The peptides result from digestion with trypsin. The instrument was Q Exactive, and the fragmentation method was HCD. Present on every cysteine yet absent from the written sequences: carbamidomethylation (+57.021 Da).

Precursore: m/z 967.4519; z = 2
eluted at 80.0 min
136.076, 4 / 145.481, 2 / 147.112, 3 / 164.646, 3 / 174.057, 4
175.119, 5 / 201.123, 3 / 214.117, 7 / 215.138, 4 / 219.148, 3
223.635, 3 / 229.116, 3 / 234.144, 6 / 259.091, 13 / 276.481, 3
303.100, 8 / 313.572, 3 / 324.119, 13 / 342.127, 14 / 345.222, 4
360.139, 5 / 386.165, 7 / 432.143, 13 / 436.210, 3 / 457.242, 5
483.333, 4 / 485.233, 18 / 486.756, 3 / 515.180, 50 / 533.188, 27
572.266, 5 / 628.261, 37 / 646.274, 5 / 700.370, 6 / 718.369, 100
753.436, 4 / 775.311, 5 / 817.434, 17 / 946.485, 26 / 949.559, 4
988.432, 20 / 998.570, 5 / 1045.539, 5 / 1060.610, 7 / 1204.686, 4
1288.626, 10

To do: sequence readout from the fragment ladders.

With a charge of 2+, the precursor at m/z 967.4519 amounts to 1932.889 Da as a neutral molecule.

y series, read from the C-terminus, beginning at water plus a proton (19.018):
y1 147.112: +128.094 = K
y2 234.144: +87.032 = S
y? 718.369: +484.225 = residues not identified by this step
y? 817.434: +99.065 = V
y? 946.485: +129.051 = E
y? 1045.539: +99.054 = V
y? 1288.626: +243.087 = a gap consistent with D + Q, or E + N, or G + W
How far from the last y ion to MH+? 645.27 = residues not identified by this step

b ions read from the N-terminal end; the starting point is a proton (1.007):
b1 174.057: +173.050 = M with the terminal +42.01
b2 303.100: +129.043 = E
b3 432.143: +129.043 = E
b4 533.188: +101.045 = T
b5 646.274: +113.086 = L/I
b6 775.311: +129.037 = E
b8 988.432: +213.121 = a gap consistent with G + R, or N + V

b 775.311 plus y 1045.539 differs from the neutral mass plus two protons by 114.05 = N

What the steps support is (ac)-MEETLENVEV[gap 484.225]SK; they leave the rest open. Each L may be isoleucine.

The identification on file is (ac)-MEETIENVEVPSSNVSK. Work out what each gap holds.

The gap of 484.225 is PSSNV, calculated 484.228.
The whole peptide comes to 1932.899 Da, against 1932.889 measured.

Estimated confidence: secure, 99%
Annotation: 147.112: y1, 234.144: y2, 718.369: y7, 817.434: y8, 946.485: y9, 1045.539: y10, 1288.626: y12, 174.057: b1, 303.100: b2, 432.143: b3, 533.188: b4, 646.274: b5, 775.311: b6, 988.432: b8, 700.370: y7-H2O, 515.180: b4-H2O, 628.261: b5-H2O, 201.123: int VE-CO, 214.117: int NV, 215.138: int TI, 229.116: int VE, 259.091: int EE, 342.127: int EET-H2O, 360.139: int EET, 386.165: int PSSN, 485.233: int PSSNV, 572.266: int PSSNVS